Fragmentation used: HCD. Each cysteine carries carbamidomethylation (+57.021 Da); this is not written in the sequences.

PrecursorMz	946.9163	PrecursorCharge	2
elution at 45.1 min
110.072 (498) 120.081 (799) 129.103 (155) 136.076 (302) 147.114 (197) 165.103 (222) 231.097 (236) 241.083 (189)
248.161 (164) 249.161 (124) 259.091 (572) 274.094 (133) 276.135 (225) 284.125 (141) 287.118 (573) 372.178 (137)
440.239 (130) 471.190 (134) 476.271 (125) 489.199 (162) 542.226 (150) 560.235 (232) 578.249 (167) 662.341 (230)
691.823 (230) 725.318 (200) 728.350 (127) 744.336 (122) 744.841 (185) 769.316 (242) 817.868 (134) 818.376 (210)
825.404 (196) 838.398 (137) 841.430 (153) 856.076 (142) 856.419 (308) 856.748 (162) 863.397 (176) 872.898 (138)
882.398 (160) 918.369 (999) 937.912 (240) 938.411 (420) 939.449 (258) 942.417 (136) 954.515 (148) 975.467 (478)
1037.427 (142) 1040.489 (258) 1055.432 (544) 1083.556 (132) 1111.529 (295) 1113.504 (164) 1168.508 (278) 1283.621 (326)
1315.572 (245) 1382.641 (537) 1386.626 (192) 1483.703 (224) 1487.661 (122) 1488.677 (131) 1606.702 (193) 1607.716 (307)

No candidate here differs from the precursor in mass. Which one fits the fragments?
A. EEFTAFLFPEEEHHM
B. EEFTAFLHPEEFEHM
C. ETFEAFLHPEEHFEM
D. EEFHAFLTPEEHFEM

(B)

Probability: 99%
Peak annotations:
287.118  y2 +HM
918.369  y7
1055.432  y8 +H
1168.508  y9 +L
1315.572  y10 +F
1386.626  y11 +A
1487.661  y12 +T
744.336  y12^2
817.868  y13^2 +F
882.398  y14^2 +E
259.091  b2 +EE
578.249  b5 +FTA
725.318  b6 +F
838.398  b7 +L
975.467  b8 +H
1606.702  b13
1037.427  y8-H2O
241.083  b2-H2O
489.199  b4-H2O
560.235  b5-H2O
863.397  b14-H2O^2
231.097  a2
937.912  parent-H2O^2
938.411  parent-NH3^2
769.316  int(PEEFEH)
110.072  immonium H
120.081  immonium F
744.841  y12^2 iso1
818.376  y13^2 iso1
1488.677  y12 iso1
1607.716  b13 iso1